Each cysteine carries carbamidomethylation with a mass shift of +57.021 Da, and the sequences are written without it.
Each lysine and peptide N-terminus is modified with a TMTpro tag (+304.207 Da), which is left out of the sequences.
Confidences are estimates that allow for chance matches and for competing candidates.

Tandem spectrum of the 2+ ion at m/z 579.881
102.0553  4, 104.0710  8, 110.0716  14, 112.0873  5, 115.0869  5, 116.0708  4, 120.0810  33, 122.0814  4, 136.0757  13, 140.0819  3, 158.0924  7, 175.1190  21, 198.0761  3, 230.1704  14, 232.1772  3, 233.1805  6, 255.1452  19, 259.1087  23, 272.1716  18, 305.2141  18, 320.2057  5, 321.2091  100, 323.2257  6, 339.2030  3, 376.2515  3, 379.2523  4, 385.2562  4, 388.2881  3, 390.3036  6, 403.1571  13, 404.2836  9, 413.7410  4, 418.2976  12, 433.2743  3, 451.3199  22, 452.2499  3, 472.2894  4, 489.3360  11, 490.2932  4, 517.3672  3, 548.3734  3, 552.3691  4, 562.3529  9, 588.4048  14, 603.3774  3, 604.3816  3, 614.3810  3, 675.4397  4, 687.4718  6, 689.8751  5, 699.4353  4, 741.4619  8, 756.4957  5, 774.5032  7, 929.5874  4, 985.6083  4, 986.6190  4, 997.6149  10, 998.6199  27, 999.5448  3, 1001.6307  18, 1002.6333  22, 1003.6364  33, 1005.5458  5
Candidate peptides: {"IAVVSIPR": "high, 99%"}
Explained intensity: 25% | Bond coverage: 7 of 7 | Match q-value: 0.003 | Protein: Amino acid transporter heavy chain SLC3A2 (SLC3A2, P08195) | Observed mass: 1157.747 Da
Identified fragments:
102.0553  4 n/a, 104.0710  8 n/a, 110.0716  14 n/a, 112.0873  5 R-NH3 immonium, 115.0869  5 n/a, 116.0708  4 n/a, 120.0810  33 n/a, 122.0814  4 n/a, 136.0757  13 n/a, 140.0819  3 n/a, 158.0924  7 y1-NH3, 175.1190  21 y1, 198.0761  3 n/a, 230.1704  14 n/a, 232.1772  3 n/a, 233.1805  6 n/a, 255.1452  19 y2-NH3, 259.1087  23 n/a, 272.1716  18 y2, 305.2141  18 cleaved tag, 320.2057  5 n/a, 321.2091  100 n/a, 323.2257  6 n/a, 339.2030  3 n/a, 376.2515  3 n/a, 379.2523  4 n/a, 385.2562  4 y3, 388.2881  3 n/a, 390.3036  6 a1, 403.1571  13 n/a, 404.2836  9 n/a, 413.7410  4 n/a, 418.2976  12 b1, 433.2743  3 n/a, 451.3199  22 n/a, 452.2499  3 n/a, 472.2894  4 y4, 489.3360  11 b2, 490.2932  4 n/a, 517.3672  3 n/a, 548.3734  3 n/a, 552.3691  4 n/a, 562.3529  9 n/a, 588.4048  14 b3, 603.3774  3 n/a, 604.3816  3 n/a, 614.3810  3 n/a, 675.4397  4 n/a, 687.4718  6 b4, 689.8751  5 n/a, 699.4353  4 n/a, 741.4619  8 y7, 756.4957  5 b5-H2O, 774.5032  7 b5, 929.5874  4 n/a, 985.6083  4 n/a, 986.6190  4 n/a, 997.6149  10 n/a, 998.6199  27 n/a, 999.5448  3 n/a, 1001.6307  18 n/a, 1002.6333  22 n/a, 1003.6364  33 n/a, 1005.5458  5 n/a

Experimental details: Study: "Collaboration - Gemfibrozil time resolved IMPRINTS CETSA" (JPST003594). Source organism: Homo sapiens. Sample details: strain: PC3; fraction: 17. Proteolysis was carried out with trypsin. Measured on Q Exactive (HCD).